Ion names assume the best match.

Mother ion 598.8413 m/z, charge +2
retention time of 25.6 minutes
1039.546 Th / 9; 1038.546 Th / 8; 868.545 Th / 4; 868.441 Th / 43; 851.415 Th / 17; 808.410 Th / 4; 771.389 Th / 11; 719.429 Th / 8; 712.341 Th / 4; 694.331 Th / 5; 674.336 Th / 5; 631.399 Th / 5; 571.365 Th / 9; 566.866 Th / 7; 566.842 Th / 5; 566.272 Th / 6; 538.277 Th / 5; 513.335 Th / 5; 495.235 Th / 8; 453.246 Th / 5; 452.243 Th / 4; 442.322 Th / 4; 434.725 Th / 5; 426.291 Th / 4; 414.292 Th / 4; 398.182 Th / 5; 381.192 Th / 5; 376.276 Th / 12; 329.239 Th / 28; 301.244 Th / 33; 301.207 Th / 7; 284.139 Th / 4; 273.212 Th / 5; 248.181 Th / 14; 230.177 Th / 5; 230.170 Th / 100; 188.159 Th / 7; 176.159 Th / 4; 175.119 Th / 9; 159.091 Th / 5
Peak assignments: 175.119 is y1 +R; 674.336 is y5; 771.389 is y6 +P; 868.441 is y7 +P; 434.725 is y7++; 329.239 is b1 +(tmt)-V; 426.291 is b2 +P; 851.415 is y7-NH3; 301.244 is a1; 381.192 is int. PPW; 398.182 is int. PWN; 495.235 is int. PPWN; 566.272 is int. PPWNA; 694.331 is int. PPWNAQ; 159.091 is W immonium; 230.170 is cleaved tag
Sequence: (tmt)-VPPWNAQR
Reliability: 0.98
Other contenders: nothing close
Modified residues: a TMT 6/10/11-plex tag on the N-terminus
Calculated monoisotopic mass: 1195.6665 Da
Precursor mass error: +1.3 ppm
Share of listed intensity explained: 66%
Measured neutral mass: 1195.668 Da
Residues whose order the peaks leave open: W4-Q7

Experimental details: Species of origin: Rattus norvegicus. Experimental condition: material: whole brain. The digestion used trypsin. Precursors were fragmented using HCD; instrument: Orbitrap Fusion.